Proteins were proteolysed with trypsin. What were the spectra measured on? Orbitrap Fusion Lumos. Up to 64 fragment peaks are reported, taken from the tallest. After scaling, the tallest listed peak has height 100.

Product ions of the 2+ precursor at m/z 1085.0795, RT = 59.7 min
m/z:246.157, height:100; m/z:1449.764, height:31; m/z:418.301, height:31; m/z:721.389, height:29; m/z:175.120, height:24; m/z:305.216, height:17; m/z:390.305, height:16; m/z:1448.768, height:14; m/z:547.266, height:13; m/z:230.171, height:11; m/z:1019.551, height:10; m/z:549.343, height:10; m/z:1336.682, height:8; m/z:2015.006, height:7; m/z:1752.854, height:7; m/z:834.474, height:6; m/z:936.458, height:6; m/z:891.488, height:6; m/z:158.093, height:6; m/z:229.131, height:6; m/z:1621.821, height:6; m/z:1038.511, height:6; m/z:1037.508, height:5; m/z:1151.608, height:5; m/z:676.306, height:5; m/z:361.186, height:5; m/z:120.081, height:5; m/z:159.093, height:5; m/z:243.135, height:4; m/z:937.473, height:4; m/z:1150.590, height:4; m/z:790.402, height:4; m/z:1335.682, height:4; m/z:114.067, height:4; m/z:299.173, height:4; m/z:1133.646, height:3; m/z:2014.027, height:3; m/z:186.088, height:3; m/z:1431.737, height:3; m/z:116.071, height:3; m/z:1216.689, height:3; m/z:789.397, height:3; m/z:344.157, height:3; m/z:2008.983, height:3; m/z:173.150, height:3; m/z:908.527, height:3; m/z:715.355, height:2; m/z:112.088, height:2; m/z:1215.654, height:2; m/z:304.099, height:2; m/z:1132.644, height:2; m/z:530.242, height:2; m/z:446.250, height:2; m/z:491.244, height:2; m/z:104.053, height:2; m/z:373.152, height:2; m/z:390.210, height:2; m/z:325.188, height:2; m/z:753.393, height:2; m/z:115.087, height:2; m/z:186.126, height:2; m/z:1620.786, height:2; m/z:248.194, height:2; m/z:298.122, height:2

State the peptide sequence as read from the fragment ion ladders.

The precursor ion (m/z 1085.0795, charge 2+) has a neutral mass of 2168.144 Da.

y ions: C-terminus first, starting mass water plus a proton (19.018):
y1 175.120: +156.102 = R
y2 246.157: +71.037 = A
y3 361.186: +115.029 = D
y4 547.266: +186.080 = W
y5 676.306: +129.040 = E
y6 789.397: +113.091 = L/I
y7 936.458: +147.061 = F
y8 1037.508: +101.050 = T
y9 1150.590: +113.082 = L/I
y11 1335.682: +185.092 = possibly A + N, or G + Q
y12 1448.768: +113.086 = L/I
End of the y ladder to MH+: 720.38 = an open gap

b series, read from the N-terminus, beginning at a proton (1.007):
b1 418.301: +417.294 = L/I with the terminal +304.21
b2 549.343: +131.042 = M
b4 721.389: +172.046 = possibly D + G
b5 834.474: +113.085 = L/I
b6 891.488: +57.014 = G
b7 1019.551: +128.063 = Q
b8 1132.644: +113.093 = L/I

Partial sequence: [TMTpro]-LM[gap 172.046]LGQLTFLEWDAR. Mass does not tell L from I, so L stands for either.

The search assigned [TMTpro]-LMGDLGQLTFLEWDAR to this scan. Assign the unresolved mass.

GD weighs 172.048, for the gap of 172.046.
The whole peptide comes to 2168.126 Da, against 2168.144 measured.

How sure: 99%
Peak annotations: {"M immonium": 104.053, "R-NH3 immonium": 112.088, "F immonium": 120.081, "y1-NH3": 158.093, "W immonium": 159.093, "y1": 175.120, "int GQ": 186.088, "y2-NH3": 229.131, "int LE": 243.135, "y2": 246.157, "int LGQ": 299.173, "int MGD": 304.099, "whole tag": 305.216, "y3-NH3": 344.157, "y3": 361.186, "int WDA": 373.152, "a1": 390.305, "b1": 418.301, "y4-NH3": 530.242, "y4": 547.266, "b2": 549.343, "y5": 676.306, "b4": 721.389, "y6": 789.397, "b5": 834.474, "b6": 891.488, "y7": 936.458, "b7": 1019.551, "y8": 1037.508, "y8 13C": 1038.511, "b8": 1132.644, "y9": 1150.590, "y11": 1335.682, "y12-NH3": 1431.737, "y12": 1448.768, "y14": 1620.786}